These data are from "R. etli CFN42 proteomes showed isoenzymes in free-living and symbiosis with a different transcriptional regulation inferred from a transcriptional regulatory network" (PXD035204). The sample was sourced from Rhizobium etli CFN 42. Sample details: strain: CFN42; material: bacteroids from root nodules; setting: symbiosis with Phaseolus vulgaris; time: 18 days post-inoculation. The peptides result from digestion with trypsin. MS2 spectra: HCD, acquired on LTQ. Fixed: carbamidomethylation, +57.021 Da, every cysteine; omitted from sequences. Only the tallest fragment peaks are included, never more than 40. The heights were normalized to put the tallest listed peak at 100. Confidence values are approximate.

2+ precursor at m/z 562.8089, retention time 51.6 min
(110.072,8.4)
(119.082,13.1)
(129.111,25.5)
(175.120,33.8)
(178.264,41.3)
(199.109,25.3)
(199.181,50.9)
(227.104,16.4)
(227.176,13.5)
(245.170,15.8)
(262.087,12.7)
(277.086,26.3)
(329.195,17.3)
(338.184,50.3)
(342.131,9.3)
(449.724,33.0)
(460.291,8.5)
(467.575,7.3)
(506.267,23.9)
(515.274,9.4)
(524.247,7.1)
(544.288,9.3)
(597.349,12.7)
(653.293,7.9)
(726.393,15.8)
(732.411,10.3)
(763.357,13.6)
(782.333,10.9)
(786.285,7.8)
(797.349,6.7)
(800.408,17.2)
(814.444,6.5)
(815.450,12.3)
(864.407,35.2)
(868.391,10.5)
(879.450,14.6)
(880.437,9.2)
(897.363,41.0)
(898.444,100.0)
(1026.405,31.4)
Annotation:
ion	m/z
y1 +R	175.12
y4 +TAL	460.29
y5 +H	597.35
y6 +E	726.39
y8 +GD	898.44
y8^2+	449.72
y9^2+ +I	506.27
b2 +LI	227.18
y8-H2O	880.44
a2	199.18
imm H	110.07
Candidate peptides:
#1 LIGDEHTALR - secure, 99%
Bond coverage: 6 of 9 | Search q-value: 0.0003 | Protein: NTP pyrophosphohydrolase protein, MutT/nudix family (RHE_CH02542, Q2K769) | Protein positions: 95-104 | Protein's organism: Rhizobium etli | Observed mass: 1123.603 Da | Residues the ladder does not order: G3-D4, T7-L9
Apparently also in the isolation window: TCTTM(ox)WPGR (2+, m/z 563.25): b2 262.09, y3 329.20, y4 515.27, y6 763.36, y7 864.41